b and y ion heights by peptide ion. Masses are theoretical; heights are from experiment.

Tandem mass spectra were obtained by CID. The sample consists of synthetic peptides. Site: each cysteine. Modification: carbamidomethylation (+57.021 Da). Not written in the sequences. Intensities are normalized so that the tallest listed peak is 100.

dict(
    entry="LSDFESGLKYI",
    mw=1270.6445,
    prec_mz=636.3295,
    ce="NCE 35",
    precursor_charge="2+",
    x=[201.1234, 295.1652, 297.1865, 316.1503, 405.2238, 423.2602, 463.2187, 478.7580, 489.2505, 536.2715, 536.3442, 570.7822, 579.7875, 592.2613, 593.3657, 679.2933, 680.3978, 736.3148, 809.4404, 849.3989, 956.5088, 977.4938, 1071.5356, 1140.5571, 1158.5677],
    h=[4, 73, 1, 7, 2, 50, 6, 1, 8, 8, 8, 62, 3, 21, 23, 8, 43, 9, 20, 72, 14, 100, 24, 45, 9],
    ion=["b2+", "y2+", "y5++", "b3+", "y7++", "y3+", "b4+", "y8++", "b9++", "y9++", "y4+", "b10++", "y10++", "b5+", "y5+", "b6+", "y6+", "b7+", "y7+", "b8+", "y8+", "b9+", "y9+", "b10+", "y10+"]
)

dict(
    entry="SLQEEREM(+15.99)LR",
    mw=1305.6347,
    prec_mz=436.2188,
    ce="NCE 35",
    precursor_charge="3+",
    x=[175.1190, 201.1234, 218.1228, 282.6441, 288.2030, 329.1819, 360.6947, 372.1878, 425.2160, 458.2245, 489.7373, 510.2267, 553.7666, 564.2810, 566.7688, 587.2672, 610.3086, 720.3821, 743.3682, 1019.4462],
    h=[1, 8, 1, 1, 1, 1, 1, 1, 4, 1, 10, 1, 100, 1, 1, 1, 1, 1, 1, 1],
    ion=["y1+", "b2+", "y3++", "y4++", "y2+", "b3+", "y5++", "b6++", "y6++", "b4+", "y7++", "b8++", "y8++", "y4+", "b9++", "b5+", "y9++", "y5+", "b6+", "b8+"]
)

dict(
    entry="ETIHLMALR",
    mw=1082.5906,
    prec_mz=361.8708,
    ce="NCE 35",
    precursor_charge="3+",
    x=[144.6051, 175.1190, 180.1237, 231.0975, 241.1239, 245.6440, 288.2030, 302.1860, 344.1816, 359.2401, 370.7154, 427.2575, 455.2468, 477.7813, 481.2405, 490.2806, 594.3246, 603.3647, 725.3651],
    h=[2, 84, 20, 2, 1, 6, 43, 11, 7, 1, 100, 42, 1, 1, 1, 10, 1, 1, 1],
    ion=["y2++", "y1+", "y3++", "b2+", "b4++", "y4++", "y2+", "y5++", "b3+", "y3+", "y6++", "y7++", "b8++", "y8++", "b4+", "y4+", "b5+", "y5+", "b6+"]
)

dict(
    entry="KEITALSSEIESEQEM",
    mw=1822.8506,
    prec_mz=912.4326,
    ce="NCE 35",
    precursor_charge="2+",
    x=[258.1448, 279.1009, 371.2289, 407.1595, 472.2766, 480.2558, 536.2021, 536.7979, 543.3137, 601.3192, 623.2341, 656.3978, 709.3565, 743.4298, 752.2767, 773.3857, 830.4618, 837.9070, 865.3608, 959.5044, 994.4034, 1072.5885, 1081.4354, 1168.4674, 1201.6311, 1281.5515, 1288.6631, 1352.5886, 1417.7057, 1453.6362, 1545.7643, 1566.7203, 1674.8069, 1695.7629],
    h=[2, 2, 10, 10, 7, 3, 3, 3, 17, 2, 17, 71, 4, 29, 31, 20, 41, 100, 26, 34, 9, 68, 23, 47, 58, 21, 13, 9, 27, 10, 20, 2, 1, 1],
    ion=["b2+", "y2+", "b3+", "y3+", "b4+", "b9++", "y4+", "b10++", "b5+", "b11++", "y5+", "b6+", "b13++", "b7+", "y6+", "b14++", "b8+", "b15++", "y7+", "b9+", "y8+", "b10+", "y9+", "y10+", "b11+", "y11+", "b12+", "y12+", "b13+", "y13+", "b14+", "y14+", "b15+", "y15+"]
)

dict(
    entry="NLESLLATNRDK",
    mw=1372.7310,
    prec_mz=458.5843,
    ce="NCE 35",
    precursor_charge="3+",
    x=[147.1128, 228.1343, 262.1397, 266.6455, 317.1694, 352.6879, 357.1768, 409.2299, 418.2408, 444.2089, 465.7720, 509.2880, 532.2838, 556.8066, 557.2930, 573.8093, 614.3200, 630.3513, 633.3315, 670.3770, 704.3686, 741.4141, 817.4526, 842.4618],
    h=[1, 8, 1, 1, 1, 2, 1, 4, 1, 1, 1, 10, 1, 1, 1, 100, 1, 6, 1, 1, 1, 1, 1, 1],
    ion=["y1+", "b2+", "y2+", "y4++", "y5++", "y6++", "b3+", "y7++", "y3+", "b4+", "y8++", "y9++", "y4+", "b10++", "b5+", "y10++", "b11++", "y11++", "y5+", "b6+", "y6+", "b7+", "y7+", "b8+"]
)

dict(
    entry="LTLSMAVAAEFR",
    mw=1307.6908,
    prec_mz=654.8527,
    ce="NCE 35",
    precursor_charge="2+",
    x=[215.1390, 322.1874, 328.2231, 382.2085, 415.2551, 447.7287, 451.2299, 491.2448, 522.2671, 546.2956, 547.7868, 593.3042, 598.3106, 617.3327, 692.3726, 716.4011, 763.4097, 787.4382, 858.4753, 894.4502, 981.4822, 987.5179, 1094.5663, 1134.5863, 1195.6140],
    h=[4, 27, 2, 1, 11, 1, 48, 6, 89, 17, 24, 100, 6, 25, 67, 24, 84, 30, 22, 31, 40, 13, 28, 5, 3],
    ion=["b2+", "y2+", "b3+", "y7++", "b4+", "y8++", "y3+", "y9++", "y4+", "b5+", "y10++", "y5+", "y11++", "b6+", "y6+", "b7+", "y7+", "b8+", "b9+", "y8+", "y9+", "b10+", "y10+", "b11+", "y11+"]
)

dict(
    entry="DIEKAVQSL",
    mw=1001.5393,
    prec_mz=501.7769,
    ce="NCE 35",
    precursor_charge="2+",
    x=[219.1339, 229.1183, 279.1501, 323.2001, 347.1925, 358.1609, 387.7214, 392.7136, 436.2296, 444.2635, 446.2609, 486.2558, 517.2980, 557.2930, 645.3930, 656.3614, 774.4356, 784.4199, 871.4520],
    h=[48, 27, 1, 1, 42, 10, 2, 5, 27, 2, 10, 9, 8, 13, 18, 71, 80, 100, 23],
    ion=["y2+", "b2+", "b5++", "y6++", "y3+", "b3+", "y7++", "b7++", "b8++", "y8++", "y4+", "b4+", "y5+", "b5+", "y6+", "b6+", "y7+", "b7+", "b8+"]
)

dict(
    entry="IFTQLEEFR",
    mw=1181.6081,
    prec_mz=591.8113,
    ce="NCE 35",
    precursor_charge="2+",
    x=[175.1190, 261.1598, 322.1874, 347.1819, 362.2074, 411.2112, 451.2299, 461.7351, 490.2660, 535.2693, 580.2725, 603.3501, 693.3566, 732.3926, 821.4152, 861.4352, 922.4629, 1008.5037, 1069.5312],
    h=[2, 24, 16, 1, 9, 1, 17, 21, 8, 10, 32, 9, 32, 9, 20, 7, 100, 4, 6],
    ion=["y1+", "b2+", "y2+", "y5++", "b3+", "y6++", "y3+", "y7++", "b4+", "y8++", "y4+", "b5+", "y5+", "b6+", "y6+", "b7+", "y7+", "b8+", "y8+"]
)